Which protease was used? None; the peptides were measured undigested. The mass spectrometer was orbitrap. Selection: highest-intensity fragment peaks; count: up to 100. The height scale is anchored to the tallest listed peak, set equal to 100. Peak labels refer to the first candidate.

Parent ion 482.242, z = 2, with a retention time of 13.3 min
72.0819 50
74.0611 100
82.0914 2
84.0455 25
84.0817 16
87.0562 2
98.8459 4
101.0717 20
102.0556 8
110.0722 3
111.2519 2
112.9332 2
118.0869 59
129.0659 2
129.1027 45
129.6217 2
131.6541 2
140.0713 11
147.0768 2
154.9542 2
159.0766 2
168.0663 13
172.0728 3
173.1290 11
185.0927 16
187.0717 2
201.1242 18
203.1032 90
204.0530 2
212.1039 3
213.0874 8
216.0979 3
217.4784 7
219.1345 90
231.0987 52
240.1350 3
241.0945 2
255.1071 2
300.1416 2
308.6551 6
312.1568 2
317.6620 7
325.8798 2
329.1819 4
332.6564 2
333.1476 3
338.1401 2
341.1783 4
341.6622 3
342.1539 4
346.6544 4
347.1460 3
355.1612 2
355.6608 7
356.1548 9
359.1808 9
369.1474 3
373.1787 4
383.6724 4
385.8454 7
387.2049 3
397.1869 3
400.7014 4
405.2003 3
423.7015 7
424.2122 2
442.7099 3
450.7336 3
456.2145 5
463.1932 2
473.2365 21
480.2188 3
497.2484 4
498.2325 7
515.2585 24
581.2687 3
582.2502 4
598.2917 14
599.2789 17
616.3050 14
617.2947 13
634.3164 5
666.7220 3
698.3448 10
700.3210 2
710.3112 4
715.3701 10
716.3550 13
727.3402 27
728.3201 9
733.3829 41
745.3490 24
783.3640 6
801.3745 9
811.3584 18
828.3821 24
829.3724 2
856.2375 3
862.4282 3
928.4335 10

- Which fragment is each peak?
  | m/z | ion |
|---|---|
| 118.0869 | y1 |
| 219.1345 | y2 |
| 733.3829 | y7 |
| 862.4282 | y8 |
| 231.0987 | b2 |
| 473.2365 | b4 |
| 617.2947 | b6 |
| 745.3490 | b7 |
| 373.1787 | b7^2 |
| 423.7015 | b8^2 |
| 201.1242 | y2-H2O |
| 329.1819 | y3-H2O |
| 715.3701 | y7-H2O |
| 716.3550 | y7-NH3 |
| 213.0874 | b2-H2O |
| 341.1783 | b3-H2O |
| 456.2145 | b4-NH3 |
| 599.2789 | b6-H2O |
| 300.1416 | b6-H2O^2 |
| 727.3402 | b7-H2O |
| 728.3201 | b7-NH3 |
| 828.3821 | b8-H2O |
| 829.3724 | b8-NH3 |
| 74.0611 | a1 |
| 203.1032 | a2 |
| 172.0728 | internal-NG |
| 216.0979 | internal-SQ |
| 72.0819 | imm V |
| 84.0455 | imm E-H2O |
| 84.0817 | imm K-NH3 |
| 87.0562 | imm N |
| 101.0717 | imm Q |
| 102.0556 | imm E |

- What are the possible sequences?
  TEKNGSQTV - 99%